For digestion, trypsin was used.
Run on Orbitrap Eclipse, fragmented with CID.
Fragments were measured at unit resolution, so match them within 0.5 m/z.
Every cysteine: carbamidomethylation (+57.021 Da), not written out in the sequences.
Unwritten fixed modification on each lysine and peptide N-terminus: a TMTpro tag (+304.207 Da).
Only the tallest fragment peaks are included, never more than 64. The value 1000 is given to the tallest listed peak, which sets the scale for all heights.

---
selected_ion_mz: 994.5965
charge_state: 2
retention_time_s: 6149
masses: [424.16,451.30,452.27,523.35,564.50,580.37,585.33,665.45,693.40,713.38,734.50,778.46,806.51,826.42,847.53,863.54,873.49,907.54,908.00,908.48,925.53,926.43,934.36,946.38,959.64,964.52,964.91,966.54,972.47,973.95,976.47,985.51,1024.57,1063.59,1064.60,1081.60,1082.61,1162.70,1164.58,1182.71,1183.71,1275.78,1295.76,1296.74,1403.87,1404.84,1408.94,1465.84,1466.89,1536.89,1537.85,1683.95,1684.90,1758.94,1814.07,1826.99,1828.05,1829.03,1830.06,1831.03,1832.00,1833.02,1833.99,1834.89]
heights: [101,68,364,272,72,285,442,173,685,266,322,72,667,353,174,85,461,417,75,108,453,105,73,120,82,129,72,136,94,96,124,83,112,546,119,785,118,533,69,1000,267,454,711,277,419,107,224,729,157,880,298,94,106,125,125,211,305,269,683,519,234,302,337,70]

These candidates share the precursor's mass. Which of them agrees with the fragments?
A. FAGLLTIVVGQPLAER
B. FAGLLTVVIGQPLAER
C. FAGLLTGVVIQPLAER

FAGLLTGVVIQPLAER (C). Count of matched b and y ions: 18 for A, 18 for B and 24 for C.

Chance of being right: 99%
Annotated peaks: y5 = 585.33 | y6 +Q = 713.38 | y7 +I = 826.42 | y8 +V = 925.53 | y9 +V = 1024.57 | y10 +G = 1081.60 | y11 +T = 1182.71 | y12 +L = 1295.76 | y13 +L = 1408.94 | y14 +G = 1465.84 | y15 +A = 1536.89 | b1 +F = 452.27 | b2 +A = 523.35 | b3 +G = 580.37 | b4 +L = 693.40 | b5 +L = 806.51 | b6 +T = 907.54 | b7 +G = 964.52 | b8 +V = 1063.59 | b9 +V = 1162.70 | b10 +I = 1275.78 | b11 +Q = 1403.87 | b14 +PLA = 1684.90 | b15 +E = 1814.07 | y11-H2O = 1164.58 | a1 = 424.16 | a4 = 665.45 | a5 = 778.46 | parent-H2O^2+ = 985.51 | y8 iso1 = 926.43 | y10 iso1 = 1082.61 | y11 iso1 = 1183.71 | y12 iso1 = 1296.74 | b11 iso1 = 1404.84 | y14 iso1 = 1466.89 | y15 iso1 = 1537.85